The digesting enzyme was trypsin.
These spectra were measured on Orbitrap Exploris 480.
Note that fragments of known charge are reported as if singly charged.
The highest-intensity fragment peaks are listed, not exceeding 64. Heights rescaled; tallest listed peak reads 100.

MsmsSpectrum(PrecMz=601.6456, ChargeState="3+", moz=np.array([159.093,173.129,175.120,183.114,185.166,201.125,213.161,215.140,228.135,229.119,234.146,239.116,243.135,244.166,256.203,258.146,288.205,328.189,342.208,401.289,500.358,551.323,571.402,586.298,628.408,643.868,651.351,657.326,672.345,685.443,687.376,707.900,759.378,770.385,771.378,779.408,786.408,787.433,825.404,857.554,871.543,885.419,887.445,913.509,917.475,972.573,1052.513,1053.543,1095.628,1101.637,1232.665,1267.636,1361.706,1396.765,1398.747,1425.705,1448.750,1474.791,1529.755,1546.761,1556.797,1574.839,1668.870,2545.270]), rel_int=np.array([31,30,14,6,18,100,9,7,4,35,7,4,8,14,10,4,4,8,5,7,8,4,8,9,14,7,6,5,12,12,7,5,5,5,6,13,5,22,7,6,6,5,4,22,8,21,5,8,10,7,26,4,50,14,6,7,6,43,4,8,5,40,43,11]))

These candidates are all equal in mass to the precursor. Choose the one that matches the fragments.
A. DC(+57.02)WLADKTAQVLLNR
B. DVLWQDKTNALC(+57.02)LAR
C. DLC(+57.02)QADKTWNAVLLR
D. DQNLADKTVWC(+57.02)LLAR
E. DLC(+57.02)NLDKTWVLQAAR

Candidate C. Looking at matched b and y ions, we get 1 for A, 3 for B, 11 for C, 2 for D and 4 for E.

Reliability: 99%
Peak assignments:
175.120  y1
288.205  y2
401.289  y3
500.358  y4
571.402  y5
685.443  y6
972.573  y8
643.868  y11++
707.900  y12++
1574.839  y13
229.119  b2
1396.765  y12-H2O
1556.797  y13-H2O
779.408  y13-NH3++
201.125  a2
159.093  immonium W